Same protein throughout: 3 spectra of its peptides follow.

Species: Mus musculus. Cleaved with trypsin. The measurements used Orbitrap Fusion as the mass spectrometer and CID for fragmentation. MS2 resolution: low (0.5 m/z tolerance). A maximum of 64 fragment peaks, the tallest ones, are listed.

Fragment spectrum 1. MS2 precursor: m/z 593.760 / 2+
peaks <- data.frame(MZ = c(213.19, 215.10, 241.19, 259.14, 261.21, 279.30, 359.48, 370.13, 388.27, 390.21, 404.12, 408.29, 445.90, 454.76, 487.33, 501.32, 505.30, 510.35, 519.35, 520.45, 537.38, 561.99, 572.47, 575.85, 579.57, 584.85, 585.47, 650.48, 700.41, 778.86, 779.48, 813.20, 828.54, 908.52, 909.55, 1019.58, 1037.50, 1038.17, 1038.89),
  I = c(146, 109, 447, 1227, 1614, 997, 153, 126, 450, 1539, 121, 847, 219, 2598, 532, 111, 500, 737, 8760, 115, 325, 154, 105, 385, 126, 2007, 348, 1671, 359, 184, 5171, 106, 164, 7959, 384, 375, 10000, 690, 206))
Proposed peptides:
- [TMT6plex]-EQYEEEM, 99%
Annotated peaks: 279.30 is y2 | 408.29 is y3 | 537.38 is y4 | 700.41 is y5 | 487.33 is b2 | 650.48 is b3 | 779.48 is b4 | 908.52 is b5 | 1037.50 is b6 | 261.21 is y2-H2O | 390.21 is y3-H2O | 1019.58 is b6-H2O | 584.85 is parent-H2O++ | 909.55 is b5 13C

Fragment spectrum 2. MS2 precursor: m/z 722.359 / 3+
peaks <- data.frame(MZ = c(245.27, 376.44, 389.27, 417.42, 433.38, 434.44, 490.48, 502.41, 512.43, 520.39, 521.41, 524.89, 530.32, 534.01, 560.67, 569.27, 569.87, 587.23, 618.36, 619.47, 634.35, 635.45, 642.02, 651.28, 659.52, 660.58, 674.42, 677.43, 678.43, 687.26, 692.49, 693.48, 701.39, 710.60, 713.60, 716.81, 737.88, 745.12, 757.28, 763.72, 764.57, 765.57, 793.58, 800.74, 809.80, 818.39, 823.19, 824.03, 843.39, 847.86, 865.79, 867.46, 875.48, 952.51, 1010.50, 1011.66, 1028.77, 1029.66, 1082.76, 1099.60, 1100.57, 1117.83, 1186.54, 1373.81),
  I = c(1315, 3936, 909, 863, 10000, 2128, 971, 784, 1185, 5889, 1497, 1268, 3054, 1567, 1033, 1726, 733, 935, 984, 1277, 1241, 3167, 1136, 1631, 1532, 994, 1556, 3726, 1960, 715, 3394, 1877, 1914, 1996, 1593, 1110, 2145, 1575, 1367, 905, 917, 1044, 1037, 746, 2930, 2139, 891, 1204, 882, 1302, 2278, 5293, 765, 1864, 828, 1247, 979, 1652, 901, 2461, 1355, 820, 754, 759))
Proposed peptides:
- LMATLFSTYASADTGDSGK[TMT6plex], 99%
Annotated peaks: 376.44 is y1 | 433.38 is y2 | 520.39 is y3 | 635.45 is y4 | 692.49 is y5 | 793.58 is y6 | 490.48 is y8++ | 534.01 is y9++ | 569.27 is y10++ | 651.28 is y11++ | 701.39 is y12++ | 745.12 is y13++ | 818.39 is y14++ | 245.27 is b2 | 417.42 is b4 | 530.32 is b5 | 677.43 is b6 | 764.57 is b7 | 1099.60 is b10 | 1186.54 is b11 | 687.26 is b13++ | 618.36 is y4-NH3 | 674.42 is y5-H2O | 524.89 is y9-H2O++ | 642.02 is y11-H2O++ | 512.43 is b5-H2O | 659.52 is b6-H2O | 389.27 is a4 | 434.44 is y2 13C | 521.41 is y3 13C | 678.43 is b6 13C | 693.48 is y5 13C | 1100.57 is b10 13C

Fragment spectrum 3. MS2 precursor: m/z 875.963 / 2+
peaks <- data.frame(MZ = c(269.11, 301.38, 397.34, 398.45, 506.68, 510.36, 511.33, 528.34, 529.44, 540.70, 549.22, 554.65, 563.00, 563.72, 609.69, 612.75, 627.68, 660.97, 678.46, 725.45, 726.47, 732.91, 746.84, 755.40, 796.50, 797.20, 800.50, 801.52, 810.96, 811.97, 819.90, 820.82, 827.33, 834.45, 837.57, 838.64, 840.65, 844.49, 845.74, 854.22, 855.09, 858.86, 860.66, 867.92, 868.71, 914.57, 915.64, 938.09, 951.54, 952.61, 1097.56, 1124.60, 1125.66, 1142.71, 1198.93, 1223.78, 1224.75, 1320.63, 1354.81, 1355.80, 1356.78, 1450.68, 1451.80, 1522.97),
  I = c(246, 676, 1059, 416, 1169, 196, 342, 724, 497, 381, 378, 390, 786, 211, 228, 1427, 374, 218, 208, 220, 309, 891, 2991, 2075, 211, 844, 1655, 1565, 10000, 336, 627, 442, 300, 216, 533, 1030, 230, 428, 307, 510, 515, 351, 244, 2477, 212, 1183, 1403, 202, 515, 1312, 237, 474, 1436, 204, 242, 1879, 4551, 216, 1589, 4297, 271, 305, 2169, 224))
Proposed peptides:
- [TMT6plex]-APGVMDNPLVMHQL, 99%
Annotated peaks: 397.34 is y3 | 528.34 is y4 | 837.57 is y7 | 951.54 is y8 | 301.38 is b1 | 800.50 is b6 | 914.57 is b7 | 1124.60 is b9 | 1223.78 is b10 | 1354.81 is b11 | 510.36 is y4-H2O | 511.33 is y4-NH3 | 867.92 is parent-NH3++

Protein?
Myosin-6 (Myh6, Q02566).